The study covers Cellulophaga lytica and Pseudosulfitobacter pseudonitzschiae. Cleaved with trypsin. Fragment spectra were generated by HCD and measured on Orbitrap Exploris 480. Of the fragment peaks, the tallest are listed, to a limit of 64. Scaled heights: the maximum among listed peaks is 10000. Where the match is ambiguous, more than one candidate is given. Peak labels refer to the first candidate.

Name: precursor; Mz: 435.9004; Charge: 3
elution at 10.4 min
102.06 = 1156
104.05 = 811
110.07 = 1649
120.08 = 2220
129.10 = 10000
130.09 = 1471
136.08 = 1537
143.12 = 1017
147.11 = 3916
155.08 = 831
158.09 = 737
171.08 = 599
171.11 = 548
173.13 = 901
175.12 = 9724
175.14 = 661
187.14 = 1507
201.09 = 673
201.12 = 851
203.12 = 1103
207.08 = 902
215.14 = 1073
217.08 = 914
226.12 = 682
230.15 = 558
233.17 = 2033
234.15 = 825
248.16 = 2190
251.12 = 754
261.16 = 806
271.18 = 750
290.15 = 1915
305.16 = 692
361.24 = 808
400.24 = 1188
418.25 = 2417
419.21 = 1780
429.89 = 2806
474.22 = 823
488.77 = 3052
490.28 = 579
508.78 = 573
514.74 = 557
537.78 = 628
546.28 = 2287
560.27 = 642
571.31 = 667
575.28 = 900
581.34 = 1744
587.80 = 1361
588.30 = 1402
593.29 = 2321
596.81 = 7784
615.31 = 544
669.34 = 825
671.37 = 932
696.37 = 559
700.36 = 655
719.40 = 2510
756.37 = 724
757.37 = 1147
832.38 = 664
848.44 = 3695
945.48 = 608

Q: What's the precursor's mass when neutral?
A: By the relation M = (m/z − 1.00728) × 3, M is 1304.679 Da.

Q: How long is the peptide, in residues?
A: Its length is 11 residues.

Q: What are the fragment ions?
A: y1-18 = 129.10 | y10^2 = 596.81 | y1 = 147.11 | y7 = 848.44 | y8^2 = 488.77 | y6 = 719.40 | y9^2 = 546.28 | y2 = 248.16 | a2 = 187.14 | y1-17 = 130.09 | y10-18^2 isotope = 588.30 | y10-18^2 = 587.80 | imm E = 102.06 | b2 = 215.14 | int TDKE = 474.22 | y3 = 361.24 | y4 = 490.28 | y2-18 = 230.15

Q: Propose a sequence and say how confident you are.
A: ITDKETQEITK
How sure: 90%